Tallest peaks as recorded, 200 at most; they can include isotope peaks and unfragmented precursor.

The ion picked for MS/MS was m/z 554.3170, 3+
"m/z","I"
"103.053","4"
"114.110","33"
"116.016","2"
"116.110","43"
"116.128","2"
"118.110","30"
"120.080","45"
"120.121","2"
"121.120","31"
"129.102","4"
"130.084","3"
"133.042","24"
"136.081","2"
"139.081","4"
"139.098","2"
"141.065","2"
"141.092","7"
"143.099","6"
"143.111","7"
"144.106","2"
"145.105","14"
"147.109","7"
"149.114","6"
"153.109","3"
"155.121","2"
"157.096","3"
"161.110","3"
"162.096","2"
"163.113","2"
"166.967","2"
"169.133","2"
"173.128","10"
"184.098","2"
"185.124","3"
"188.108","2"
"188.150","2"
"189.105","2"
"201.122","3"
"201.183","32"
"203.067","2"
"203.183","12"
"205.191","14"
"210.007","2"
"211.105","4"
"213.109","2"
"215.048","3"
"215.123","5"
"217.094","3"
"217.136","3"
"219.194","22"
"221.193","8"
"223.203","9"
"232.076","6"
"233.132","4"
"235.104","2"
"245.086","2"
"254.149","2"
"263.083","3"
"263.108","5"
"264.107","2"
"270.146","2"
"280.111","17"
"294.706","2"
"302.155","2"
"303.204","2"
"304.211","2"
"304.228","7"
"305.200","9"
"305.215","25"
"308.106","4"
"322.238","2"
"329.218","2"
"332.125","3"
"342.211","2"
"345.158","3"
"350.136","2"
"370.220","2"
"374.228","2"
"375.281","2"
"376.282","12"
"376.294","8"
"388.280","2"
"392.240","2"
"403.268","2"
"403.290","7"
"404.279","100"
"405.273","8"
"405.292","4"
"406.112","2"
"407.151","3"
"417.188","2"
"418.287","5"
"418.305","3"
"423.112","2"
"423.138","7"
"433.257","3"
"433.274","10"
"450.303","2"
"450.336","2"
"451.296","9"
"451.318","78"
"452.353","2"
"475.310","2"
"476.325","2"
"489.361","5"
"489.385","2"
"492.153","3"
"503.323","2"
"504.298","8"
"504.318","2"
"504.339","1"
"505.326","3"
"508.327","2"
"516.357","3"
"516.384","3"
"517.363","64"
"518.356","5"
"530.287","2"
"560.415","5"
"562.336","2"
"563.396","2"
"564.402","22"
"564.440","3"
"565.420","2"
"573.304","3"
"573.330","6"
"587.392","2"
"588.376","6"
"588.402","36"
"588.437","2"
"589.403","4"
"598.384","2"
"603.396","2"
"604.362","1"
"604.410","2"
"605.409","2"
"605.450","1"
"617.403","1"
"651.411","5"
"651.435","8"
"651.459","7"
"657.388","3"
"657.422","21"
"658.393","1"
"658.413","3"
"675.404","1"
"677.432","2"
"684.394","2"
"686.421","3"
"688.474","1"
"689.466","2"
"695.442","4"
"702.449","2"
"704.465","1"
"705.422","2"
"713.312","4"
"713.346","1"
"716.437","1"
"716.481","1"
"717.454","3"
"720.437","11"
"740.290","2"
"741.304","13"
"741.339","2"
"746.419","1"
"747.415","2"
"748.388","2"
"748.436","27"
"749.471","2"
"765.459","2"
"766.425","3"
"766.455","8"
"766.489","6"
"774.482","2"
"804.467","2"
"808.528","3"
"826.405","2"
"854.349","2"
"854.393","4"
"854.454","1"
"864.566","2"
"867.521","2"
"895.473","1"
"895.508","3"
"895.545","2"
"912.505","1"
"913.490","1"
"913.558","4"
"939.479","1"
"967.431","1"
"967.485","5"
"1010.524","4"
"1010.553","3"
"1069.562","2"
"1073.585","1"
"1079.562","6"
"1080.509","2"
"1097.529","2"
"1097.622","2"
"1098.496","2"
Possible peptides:
#1 (itraq8)-VIAC(cam)FDSLK(itraq8) (99%)
Modifications: an iTRAQ 8-plex tag on the N-terminus, carbamidomethylation on C4 and an iTRAQ 8-plex tag on K9
Molecular formula: C61[13C]14H125N17[15N]2O20S
Calculated mass: 1659.9479 Da
Mass error: -11.3 ppm
Explained intensity: 50%
Cleavages seen: 8 of 8
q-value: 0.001
Precursor neutral mass: 1659.929 Da
Order taken from the database: none
Assigned peaks: b1 = 404.279, y1 = 451.318, b2 = 517.363, reporter ion = 116.110, b3 = 588.402, reporter ion = 114.110, reporter ion = 121.120, reporter ion = 118.110, b4 = 748.436, cleaved tag = 305.215, Imm-C(cam) = 133.042, y2 = 564.402, int C(cam)F-CO = 280.111, a1 = 376.282, a4 = 720.437, int SL-CO = 173.128, y4 = 766.455, y3 = 651.435, b7-H2O = 1079.562, int AC(cam) = 232.076, a2 = 489.361, a3 = 560.415, b3 M+1 = 589.403, int C(cam)F = 308.106, b6 = 1010.524, int FDS-H2O = 332.125, b5 = 895.508, int IAC(cam) = 345.158, int SL = 201.122, reporter ion = 120.121, int FDS = 350.136, int DS = 203.067

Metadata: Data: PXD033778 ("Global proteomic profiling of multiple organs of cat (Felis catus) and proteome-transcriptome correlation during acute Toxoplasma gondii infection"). The biological material was derived from Felis catus. Cleaved with trypsin. These spectra were measured on TripleTOF 5600.